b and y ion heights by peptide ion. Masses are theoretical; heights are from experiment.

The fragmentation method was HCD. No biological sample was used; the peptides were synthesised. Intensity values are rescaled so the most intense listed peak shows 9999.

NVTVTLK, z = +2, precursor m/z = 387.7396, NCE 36
(147.113 9999) [y1]  (214.119 1200) [b2]  (260.197 6098) [y2]  (281.184 100) [y5++]  (315.166 200) [b3]  (361.245 8700) [y3]  (460.313 2700) [y4]  (561.361 3899) [y5]
(660.429 300) [y6]

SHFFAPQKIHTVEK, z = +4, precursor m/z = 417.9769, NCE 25
(147.113 1100) [y1]  (225.098 3999) [b2]  (238.639 500) [y4++]  (276.155 900) [y2]  (295.640 200) [b5++]  (307.169 200) [y5++]  (344.166 200) [b6++]  (360.545 5200) [y9+++]
(363.711 300) [y6++]  (372.167 3501) [b3]  (375.224 700) [y3]  (384.224 300) [y10+++]  (398.545 200) [b10+++]  (427.758 1100) [y7++]  (432.228 200) [b11+++]  (433.247 200) [y11+++]
(476.271 2500) [y4]  (482.270 1500) [y12+++]  (491.788 800) [y8++]  (508.265 500) [b13+++]  (519.235 5800) [b4]  (527.956 200) [y13+++]  (540.314 9999) [y9++]  (575.833 2099) [y10++]
(590.272 3401) [b5]  (597.314 300) [b10++]  (613.330 800) [y5]  (649.367 600) [y11++]  (687.325 100) [b6]  (726.414 700) [y6]  (854.509 800) [y7]  (982.568 100) [y8]

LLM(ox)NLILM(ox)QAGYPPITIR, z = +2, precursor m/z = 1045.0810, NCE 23
(175.119 1000) [y1]  (288.203 500) [y2]  (389.251 2099) [y3]  (601.338 1000) [b5]  (696.440 9999) [y6]  (714.422 700) [b6]  (859.504 500) [y7]  (916.525 2300) [y8]
(974.541 500) [b8]  (987.562 1400) [y9]  (1102.600 800) [b9]  (1115.621 1000) [y10]  (1173.637 1500) [b10]  (1230.658 1100) [b11]  (1262.656 1100) [y11]  (1375.740 2600) [y12]
(1393.722 5297) [b12]  (1488.824 1000) [y13]  (1700.911 500) [b15]

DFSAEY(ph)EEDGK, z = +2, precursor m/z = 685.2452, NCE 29
(147.113 400) [y1]  (204.134 1500) [y2]  (263.103 4799) [b2]  (319.161 1100) [y3]  (350.135 1700) [b3]  (421.172 300) [b4]  (448.204 700) [y4]  (475.163 400) [y7++]
(510.682 1200) [y8++]  (554.198 1800) [y9++]  (577.246 1000) [y5]  (820.276 4099) [y6]  (949.319 5400) [y7]  (1020.356 5898) [y8]  (1107.388 9999) [y9]

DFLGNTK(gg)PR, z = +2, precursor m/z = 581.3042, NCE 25
(175.119 200) [y1]  (263.103 5497) [b2]  (272.172 2700) [y2]  (365.204 200) [y5++]  (376.187 1500) [b3]  (393.714 200) [y6++]  (450.257 4099) [y7++]  (514.310 1200) [y3]
(523.791 1100) [y8++]  (547.251 200) [b5]  (615.357 1600) [y4]  (648.299 400) [b6]  (729.400 2400) [y5]  (786.422 9999) [y6]  (890.437 500) [b7]  (899.506 3000) [y7]

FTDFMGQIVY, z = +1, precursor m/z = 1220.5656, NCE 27
(249.123 700) [b2]  (281.150 400) [y2]  (364.150 4699) [b3]  (511.219 4199) [b4]  (522.292 500) [y4]  (579.314 300) [y5]  (642.259 5097) [b5]  (699.281 1899) [b6]
(827.339 9799) [b7]  (857.423 400) [y7]  (940.423 9999) [b8]  (1039.492 2300) [b9]

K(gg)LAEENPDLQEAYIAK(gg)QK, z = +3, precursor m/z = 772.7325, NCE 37
(147.113 1000) [y1]  (275.171 2900) [y2]  (356.229 2500) [b2]  (427.266 5698) [b3]  (506.241 700) [b8++]  (517.309 7299) [y3]  (556.309 2199) [b4]  (588.346 9999) [y4]
(685.352 3999) [b5]  (701.430 6401) [y5]  (799.394 9398) [b6]  (864.494 5400) [y6]  (935.531 4199) [y7]  (1011.474 5698) [b8]  (1064.573 2900) [y8]  (1124.558 1700) [b9]
(1192.632 800) [y9]  (1305.716 500) [y10]

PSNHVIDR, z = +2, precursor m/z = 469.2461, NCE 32
(175.119 9501) [y1]  (185.092 1899) [b2]  (290.146 1600) [y2]  (299.135 1300) [b3]  (320.182 4199) [y5++]  (377.204 1899) [y6++]  (382.190 200) [b7++]  (403.230 6699) [y3]
(420.720 4099) [y7++]  (436.194 2099) [b4]  (502.298 9999) [y4]  (535.262 1200) [b5]  (639.357 6201) [y5]  (648.346 200) [b6]  (753.400 3899) [y6]  (763.373 600) [b7]
(840.432 7499) [y7]

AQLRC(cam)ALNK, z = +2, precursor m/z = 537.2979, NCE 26
(147.113 3501) [y1]  (200.103 2199) [b2]  (261.156 5400) [y2]  (313.187 300) [b3]  (350.682 700) [b6++]  (374.240 800) [y3]  (407.224 600) [b7++]  (437.750 500) [y7++]
(445.277 200) [y4]  (464.245 800) [b8++]  (469.288 800) [b4]  (501.779 700) [y8++]  (605.308 500) [y5]  (629.319 400) [b5]  (700.356 2800) [b6]  (761.409 600) [y6]
(813.440 9999) [b7]  (874.493 1700) [y7]  (927.483 6201) [b8]

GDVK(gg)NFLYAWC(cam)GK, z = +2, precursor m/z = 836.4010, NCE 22
(147.113 600) [y1]  (204.134 2199) [y2]  (364.165 6098) [y3]  (514.262 4299) [b4]  (550.244 5800) [y4]  (621.281 8798) [y5]  (628.305 1100) [b5]  (700.843 7997) [y10++]
(750.377 7299) [y11++]  (775.373 3000) [b6]  (784.345 9501) [y6]  (807.890 2099) [y12++]  (888.457 4099) [b7]  (897.429 5600) [y7]  (1044.497 4299) [y8]  (1051.521 3501) [b8]
(1122.558 3401) [b9]  (1158.540 9999) [y9]  (1308.637 2500) [b10]  (1468.668 1300) [b11]

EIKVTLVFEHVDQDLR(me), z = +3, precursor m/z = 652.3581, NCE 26
(189.135 1400) [y1]  (243.134 500) [b2]  (302.219 9999) [y2]  (371.229 300) [b3]  (448.733 1999) [y7++]  (470.297 1200) [b4]  (513.254 1100) [y8++]  (545.304 400) [y4]
(586.788 1100) [y9++]  (598.837 1200) [b10++]  (636.323 1500) [y10++]  (648.372 900) [b11++]  (660.331 3100) [y5]  (692.865 1500) [y11++]  (743.388 6801) [y12++]  (759.400 2099) [y6]
(792.923 5898) [y13++]  (827.428 3501) [b14++]  (856.970 4399) [y14++]  (896.458 1300) [y7]  (1025.501 1500) [y8]

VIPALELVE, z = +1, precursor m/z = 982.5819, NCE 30
(213.160 1111) [b2]  (247.129 444) [y2]  (310.213 333) [b3]  (360.213 111) [y3]  (381.250 1888) [b4]  (489.255 222) [y4]  (494.334 889) [b5]  (602.340 222) [y5]
(623.376 9999) [b6]  (736.460 1888) [b7]  (770.429 2444) [y7]  (835.529 333) [b8]

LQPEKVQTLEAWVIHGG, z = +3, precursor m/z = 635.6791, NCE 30
(242.150 7900) [b2]  (270.120 5698) [y3]  (383.204 1600) [y4]  (482.272 1200) [y5]  (668.352 1300) [y6]  (719.396 1300) [y13++]  (739.389 1400) [y7]  (783.917 400) [y14++]
(832.444 9999) [y15++]  (868.431 1300) [y8]  (981.515 700) [y9]  (1082.563 1100) [y10]  (1210.621 1000) [y11]  (1309.690 800) [y12]  (1437.785 300) [y13]